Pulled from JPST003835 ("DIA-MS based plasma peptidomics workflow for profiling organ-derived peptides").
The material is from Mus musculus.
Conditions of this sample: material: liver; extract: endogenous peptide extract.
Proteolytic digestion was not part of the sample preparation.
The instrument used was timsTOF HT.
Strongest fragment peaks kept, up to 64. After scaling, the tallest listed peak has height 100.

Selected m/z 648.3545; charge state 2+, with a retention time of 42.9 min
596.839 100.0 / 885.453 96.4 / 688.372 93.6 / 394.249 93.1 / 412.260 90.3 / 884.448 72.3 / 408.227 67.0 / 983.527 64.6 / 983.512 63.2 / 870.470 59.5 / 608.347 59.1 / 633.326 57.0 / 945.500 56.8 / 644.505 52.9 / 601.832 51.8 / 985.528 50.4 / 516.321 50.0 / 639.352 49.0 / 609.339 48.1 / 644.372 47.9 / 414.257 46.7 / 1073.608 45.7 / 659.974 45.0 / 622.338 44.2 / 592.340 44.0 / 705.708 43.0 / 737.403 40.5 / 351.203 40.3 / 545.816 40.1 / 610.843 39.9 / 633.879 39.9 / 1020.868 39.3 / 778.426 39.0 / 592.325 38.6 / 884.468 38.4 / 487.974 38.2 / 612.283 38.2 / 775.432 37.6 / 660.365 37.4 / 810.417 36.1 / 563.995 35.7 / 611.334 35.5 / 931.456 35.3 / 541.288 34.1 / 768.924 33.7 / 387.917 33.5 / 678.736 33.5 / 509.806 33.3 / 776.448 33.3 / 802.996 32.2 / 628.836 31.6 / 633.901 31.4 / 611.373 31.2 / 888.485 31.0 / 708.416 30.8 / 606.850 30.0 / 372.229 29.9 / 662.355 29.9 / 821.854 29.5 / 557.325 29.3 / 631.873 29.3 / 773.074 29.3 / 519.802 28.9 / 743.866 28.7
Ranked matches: {"(ac)-AAKVFESIGKFG": 0.99}
PTMs: acetylation on the N-terminus
Chemical formula: C61H94N14O17
Cleavages seen: 7 of 11
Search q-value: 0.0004
Precursor neutral mass: 1294.694 Da
Matched peaks: b6 (688.37) | b4-H2O (394.25) | b4 (412.26) | y8 (884.45) | y4 (408.23) | y9 (983.53) | b8-H2O (870.47) | y6 (608.35) | b9 (945.50) | b11-H2O^2 (601.83) | precursor-H2O^2 (639.35) | b10 (1073.61) | y3 (351.20) | b11^2 (610.84) | b8 (888.49)